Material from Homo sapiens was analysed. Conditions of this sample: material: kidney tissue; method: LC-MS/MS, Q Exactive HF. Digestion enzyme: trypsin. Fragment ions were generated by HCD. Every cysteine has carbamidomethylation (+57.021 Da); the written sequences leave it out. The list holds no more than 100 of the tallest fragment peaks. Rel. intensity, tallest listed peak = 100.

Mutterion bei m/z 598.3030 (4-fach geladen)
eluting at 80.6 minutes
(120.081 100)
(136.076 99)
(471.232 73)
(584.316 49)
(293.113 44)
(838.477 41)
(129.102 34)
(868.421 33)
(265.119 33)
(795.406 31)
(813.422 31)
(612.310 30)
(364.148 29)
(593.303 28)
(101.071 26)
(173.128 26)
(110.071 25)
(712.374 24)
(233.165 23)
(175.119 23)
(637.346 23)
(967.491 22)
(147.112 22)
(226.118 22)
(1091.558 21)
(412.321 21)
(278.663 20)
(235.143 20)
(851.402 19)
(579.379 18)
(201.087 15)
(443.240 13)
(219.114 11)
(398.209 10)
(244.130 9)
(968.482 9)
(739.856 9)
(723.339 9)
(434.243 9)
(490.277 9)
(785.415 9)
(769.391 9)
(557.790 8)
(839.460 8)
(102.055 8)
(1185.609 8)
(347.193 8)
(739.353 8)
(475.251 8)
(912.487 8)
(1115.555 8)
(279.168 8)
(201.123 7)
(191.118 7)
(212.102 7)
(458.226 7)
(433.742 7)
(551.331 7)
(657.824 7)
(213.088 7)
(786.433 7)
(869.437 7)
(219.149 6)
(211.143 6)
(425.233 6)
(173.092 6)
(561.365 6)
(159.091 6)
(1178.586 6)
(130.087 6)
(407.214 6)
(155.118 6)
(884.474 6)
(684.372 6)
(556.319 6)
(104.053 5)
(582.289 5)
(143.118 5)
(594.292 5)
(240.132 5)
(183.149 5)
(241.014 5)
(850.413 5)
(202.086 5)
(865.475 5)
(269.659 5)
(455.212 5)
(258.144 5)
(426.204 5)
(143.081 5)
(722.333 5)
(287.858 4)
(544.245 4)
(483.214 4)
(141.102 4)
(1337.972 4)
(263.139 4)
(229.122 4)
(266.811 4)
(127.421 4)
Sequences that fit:
1. ARNELQTVYEAFVQQHQAEK as its M+1 isotope [90%]
Intensity explained: 67%
Cleavages seen: 14 of 19
Protein: Microtubule-associated tumor suppressor 1 (MTUS1, Q9ULD2)
Protein positions: 981-1000
Protein's organism: Homo sapiens
Annotated peaks:
101.071: immonium Q
102.055: immonium E
110.071: immonium H
120.081: immonium F
129.102: y1-H2O
130.087: y1-NH3
136.076: immonium Y
147.112: y1
173.092: int. EA-CO
173.128: int. TV-CO
191.118: int. AF-CO
201.087: int. EA
201.123: int. TV
219.114: int. AF
229.122: y4-H2O++
235.143: int. VY-CO
258.144: y2-H2O
263.139: int. VY
265.119: int. YE-CO
293.113: int. YE
347.193: y3
364.148: int. YEA
398.209: b7-H2O++
407.214: b7++
426.204: y7-NH3++
458.226: y4-NH3
471.232: b4
475.251: y4
556.319: a5
557.790: y9++
584.316: b5
593.303: y10++
594.292: y5-H2O
612.310: y5
657.824: y11++
712.374: b6
723.339: y6-NH3
739.353: y12++
739.856: y12++ M+1
795.406: b7-H2O
813.422: b7
850.413: y7-H2O
851.402: y7-NH3
868.421: y7
912.487: b8
967.491: y8
1185.609: y10